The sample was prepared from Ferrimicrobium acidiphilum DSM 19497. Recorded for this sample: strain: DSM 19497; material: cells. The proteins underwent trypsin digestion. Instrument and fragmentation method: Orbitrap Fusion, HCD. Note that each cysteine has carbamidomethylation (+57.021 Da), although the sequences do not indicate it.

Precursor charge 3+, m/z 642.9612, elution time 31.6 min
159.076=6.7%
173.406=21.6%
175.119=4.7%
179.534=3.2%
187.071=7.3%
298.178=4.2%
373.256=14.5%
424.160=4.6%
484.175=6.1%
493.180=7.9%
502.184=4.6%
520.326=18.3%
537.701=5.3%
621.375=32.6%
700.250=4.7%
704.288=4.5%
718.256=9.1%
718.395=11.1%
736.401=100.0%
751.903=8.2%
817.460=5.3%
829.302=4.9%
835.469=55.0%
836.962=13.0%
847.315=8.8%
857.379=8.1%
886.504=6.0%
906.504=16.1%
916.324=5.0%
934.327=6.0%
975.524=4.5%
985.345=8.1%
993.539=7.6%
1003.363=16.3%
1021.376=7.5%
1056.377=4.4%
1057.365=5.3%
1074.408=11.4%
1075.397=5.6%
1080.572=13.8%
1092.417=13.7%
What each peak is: 736.401 y6, 835.469 y7, 621.375 y5, 520.326 y4, 1003.363 b11-H2O, 906.504 y8, 373.256 y3, 1080.572 y10, 1092.417 b12, 1074.408 b12-H2O, 718.395 y6-H2O, 718.256 b8, 847.315 b9, 993.539 y9, 1021.376 b11, 187.071 b2, 159.076 a2, 934.327 b10, 1075.397 b12-NH3, 817.460 y7-H2O, 916.324 b10-H2O, 829.302 b9-H2O, 700.250 b8-H2O, 175.119 y1, 975.524 y9-H2O
ID: ADSGGSNEESSAVDTFVVR
Estimated probability: 0.99
Modified residues: none; Calculated monoisotopic mass: 1925.8603 Da; Precursor error: +0.8 ppm; Share of listed intensity explained: 77%; Backbone bonds with an ion: 11 of 18; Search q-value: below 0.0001; Protein: PspA-associated domain-containing protein (FEAC_03820, A0A0D8FYD5); Location: 257-275; Neutral mass: 1925.862 Da; Termini: one end was not made by the enzyme